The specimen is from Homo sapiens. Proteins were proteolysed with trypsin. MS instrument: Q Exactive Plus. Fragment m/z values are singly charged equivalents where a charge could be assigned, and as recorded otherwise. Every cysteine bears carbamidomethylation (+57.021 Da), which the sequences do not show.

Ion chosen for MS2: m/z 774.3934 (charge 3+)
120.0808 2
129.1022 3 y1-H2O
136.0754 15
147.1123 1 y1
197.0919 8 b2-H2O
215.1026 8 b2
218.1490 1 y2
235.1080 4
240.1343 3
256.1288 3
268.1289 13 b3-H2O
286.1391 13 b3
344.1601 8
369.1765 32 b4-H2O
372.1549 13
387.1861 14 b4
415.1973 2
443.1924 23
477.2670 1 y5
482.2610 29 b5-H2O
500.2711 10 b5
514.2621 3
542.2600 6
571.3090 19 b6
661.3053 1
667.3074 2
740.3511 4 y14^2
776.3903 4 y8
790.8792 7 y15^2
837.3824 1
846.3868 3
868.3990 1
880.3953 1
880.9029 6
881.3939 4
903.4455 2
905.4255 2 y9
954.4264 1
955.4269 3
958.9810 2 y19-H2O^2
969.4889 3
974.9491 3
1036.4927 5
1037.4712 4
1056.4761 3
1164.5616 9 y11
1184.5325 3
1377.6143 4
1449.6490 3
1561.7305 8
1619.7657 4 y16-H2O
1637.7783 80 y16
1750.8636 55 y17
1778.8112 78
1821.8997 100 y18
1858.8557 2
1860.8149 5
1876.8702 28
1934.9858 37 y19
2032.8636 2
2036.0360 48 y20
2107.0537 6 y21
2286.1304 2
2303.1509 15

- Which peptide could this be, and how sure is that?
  {"[+42.0106]-ATATIALGTDSIKMENGQSTAAK": 0.99}

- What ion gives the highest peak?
  At m/z 1821.8997 the ion is y18, which denotes the last 18 residues (ALGTDSIKMENGQSTAAK), charge 1+.

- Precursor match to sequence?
  Calculated m/z: 774.3933; error: +0.1 ppm.